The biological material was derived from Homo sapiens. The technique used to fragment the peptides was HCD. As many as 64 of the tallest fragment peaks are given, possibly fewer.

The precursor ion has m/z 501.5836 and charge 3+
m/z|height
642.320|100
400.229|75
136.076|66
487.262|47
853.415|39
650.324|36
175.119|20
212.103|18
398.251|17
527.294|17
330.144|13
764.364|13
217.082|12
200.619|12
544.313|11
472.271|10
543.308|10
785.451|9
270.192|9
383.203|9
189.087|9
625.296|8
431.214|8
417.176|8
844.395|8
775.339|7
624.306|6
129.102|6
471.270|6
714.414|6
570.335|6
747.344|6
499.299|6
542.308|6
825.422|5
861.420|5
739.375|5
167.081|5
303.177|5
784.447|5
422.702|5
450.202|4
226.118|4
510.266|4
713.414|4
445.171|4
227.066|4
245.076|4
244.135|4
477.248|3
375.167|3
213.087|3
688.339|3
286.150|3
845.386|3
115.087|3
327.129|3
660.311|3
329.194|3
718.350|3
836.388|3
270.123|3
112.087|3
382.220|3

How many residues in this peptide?
It contains 12 residues.

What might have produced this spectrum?
RLQEDPNYSPQR
Probability: 99%

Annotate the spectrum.
y(1) +R (175.119), y(2) +Q (303.177), y(3) +P (400.229), y(3)++ (200.619), y(4) +S (487.262), y(4)++ (244.135), y(5) +Y (650.324), y(6) +N (764.364), y(7) +P (861.420), y(7)++ (431.214), b(2) +RL (270.192), b(3) +Q (398.251), b(4) +E (527.294), b(5) +D (642.320), b(6) +P (739.375), b(7) +N (853.415), y(2)-NH3 (286.150), y(3)-H2O (382.220), y(3)-NH3 (383.203), y(6)-NH3 (747.344), y(7)-NH3 (844.395), y(7)-NH3++ (422.702), b(4)-NH3 (510.266), b(5)-H2O (624.306), b(5)-NH3 (625.296), b(7)-NH3 (836.388), a(4) (499.299), a(7) (825.422), PN internal (212.103), DP internal (213.087), ED-CO internal (217.082), PQ internal (226.118), ED-H2O internal (227.066), ED internal (245.076), DPN internal (327.129), PNY internal (375.167), R-NH3 immonium (112.087), Y immonium (136.076)

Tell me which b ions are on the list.
b2, b3, b4, b5, b6 and b7.

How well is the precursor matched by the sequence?
Referenced to the computed m/z of 501.5831, the error is +1.1 ppm.